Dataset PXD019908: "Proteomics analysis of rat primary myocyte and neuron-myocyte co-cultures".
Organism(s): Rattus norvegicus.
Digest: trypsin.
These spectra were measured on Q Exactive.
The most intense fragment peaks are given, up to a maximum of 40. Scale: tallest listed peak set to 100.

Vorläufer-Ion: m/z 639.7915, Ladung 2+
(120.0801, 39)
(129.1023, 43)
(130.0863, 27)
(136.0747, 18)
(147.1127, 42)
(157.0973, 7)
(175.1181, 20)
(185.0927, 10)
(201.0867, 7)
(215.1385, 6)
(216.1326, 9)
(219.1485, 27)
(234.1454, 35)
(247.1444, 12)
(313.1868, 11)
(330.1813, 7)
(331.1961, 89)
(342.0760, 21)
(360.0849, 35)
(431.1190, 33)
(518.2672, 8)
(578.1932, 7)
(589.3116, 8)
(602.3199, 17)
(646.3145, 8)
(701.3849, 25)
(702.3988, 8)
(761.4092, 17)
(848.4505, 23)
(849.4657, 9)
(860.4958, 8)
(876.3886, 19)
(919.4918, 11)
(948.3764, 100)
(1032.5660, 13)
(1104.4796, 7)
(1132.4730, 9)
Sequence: C(pyrocam)SEAFVRDPSK
Reliability: 0.70
Competing matches: none
Observed mass: 1277.568 Da
Peak identities: 147.1127 y1, 234.1454 y2, 331.1961 y3, 602.3199 y5, 701.3849 y6, 848.4505 y7, 919.4918 y8, 360.0849 b3, 431.1190 b4, 578.1932 b5, 948.3764 b8, 1132.4730 b10, 129.1023 y1-H2O, 130.0863 y1-NH3, 216.1326 y2-H2O, 313.1868 y3-H2O, 342.0760 b3-H2O, 157.0973 int. PS-CO, 185.0927 int. PS, 201.0867 int. EA, 219.1485 int. FV-CO, 247.1444 int. FV, 518.2672 int. FVRD, 120.0801 immonium F